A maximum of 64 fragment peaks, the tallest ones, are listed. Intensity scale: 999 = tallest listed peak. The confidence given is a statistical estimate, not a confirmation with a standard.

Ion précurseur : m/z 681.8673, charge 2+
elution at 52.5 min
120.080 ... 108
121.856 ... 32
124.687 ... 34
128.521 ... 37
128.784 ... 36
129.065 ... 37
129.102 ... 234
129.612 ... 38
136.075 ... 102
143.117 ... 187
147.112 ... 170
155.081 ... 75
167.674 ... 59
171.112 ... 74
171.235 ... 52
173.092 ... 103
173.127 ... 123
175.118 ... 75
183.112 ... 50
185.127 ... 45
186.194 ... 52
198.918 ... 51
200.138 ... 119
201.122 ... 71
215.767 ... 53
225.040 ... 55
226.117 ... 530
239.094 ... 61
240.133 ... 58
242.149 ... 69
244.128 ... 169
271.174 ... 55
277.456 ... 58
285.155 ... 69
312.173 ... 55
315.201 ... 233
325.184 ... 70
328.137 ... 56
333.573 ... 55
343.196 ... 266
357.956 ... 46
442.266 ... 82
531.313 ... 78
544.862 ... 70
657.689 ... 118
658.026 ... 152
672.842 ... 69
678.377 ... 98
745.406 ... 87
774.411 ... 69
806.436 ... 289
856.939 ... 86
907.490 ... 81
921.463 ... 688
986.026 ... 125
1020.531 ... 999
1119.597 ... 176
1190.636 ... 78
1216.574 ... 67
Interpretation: ATAVVDGAFK(+27.99)EVK, probability 90%
Monoisotopic mass: 1361.7191 Da | Error: +0.7 ppm | Explained intensity: 65% | Source protein: Peroxiredoxin-2 (PRDX2, P32119) | Neutral mass: 1361.720 Da
Ions assigned:
  1020.531 y9
  921.463 y8
  226.117 b3-18
  806.436 y7
  343.196 b4
  129.102 y1-18
  315.201 a4
  143.117 int. AV-28
  1119.597 y10
  147.112 y1
  244.128 b3
  120.080 immonium F
  173.092 b2
  678.377 y5
  442.266 b5
  531.313 y4
  1190.636 y11
  155.081 b2-18
  171.112 int. AV
  325.184 b4-18
  129.065 int. GA

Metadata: Sampled organism(s): Homo sapiens. Digestion: trypsin. Spectra were recorded on Orbitrap Fusion Lumos using HCD fragmentation.